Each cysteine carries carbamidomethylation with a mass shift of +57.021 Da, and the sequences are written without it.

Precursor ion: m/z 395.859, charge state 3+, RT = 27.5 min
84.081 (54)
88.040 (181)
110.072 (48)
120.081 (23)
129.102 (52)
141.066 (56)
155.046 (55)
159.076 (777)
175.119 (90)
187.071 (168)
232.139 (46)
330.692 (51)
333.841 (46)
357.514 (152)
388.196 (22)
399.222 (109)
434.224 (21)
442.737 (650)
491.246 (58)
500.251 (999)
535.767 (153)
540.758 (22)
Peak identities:
88.040,a1+
110.072,imm. H
159.076,a2+
175.119,y1+
187.071,b2+
330.692,y5++
357.514,y9+++
399.222,y6++
434.224,y7-NH3++
442.737,y7++
491.246,y8-H2O++
500.251,y8++
535.767,y9++
Suggested sequence: DADSHRELSR (confidence 99%)
Molecular formula: C46H76N18O19
Calculated mass: 1184.5534 Da
Explained intensity: 90%
Bond coverage: 6 of 9
Source protein: Pseudouridine synthase (rluA, A0A140FW29)
Location: 69-78
Organism: Pseudomonas putida
Precursor neutral mass: 1184.555 Da
Residues whose order the peaks leave open: R6-S9

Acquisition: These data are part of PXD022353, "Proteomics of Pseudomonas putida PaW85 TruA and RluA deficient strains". The biological source of the sample is Pseudomonas putida KT2440. Conditions of this sample: strain: PaW85 (KT2440 isogenic); material: whole cells; genotype: truA deletion; medium: M9 glucose + casamino acids; time: mid-log phase. Digestion of the proteins employed trypsin. Data were collected on LTQ Orbitrap XL.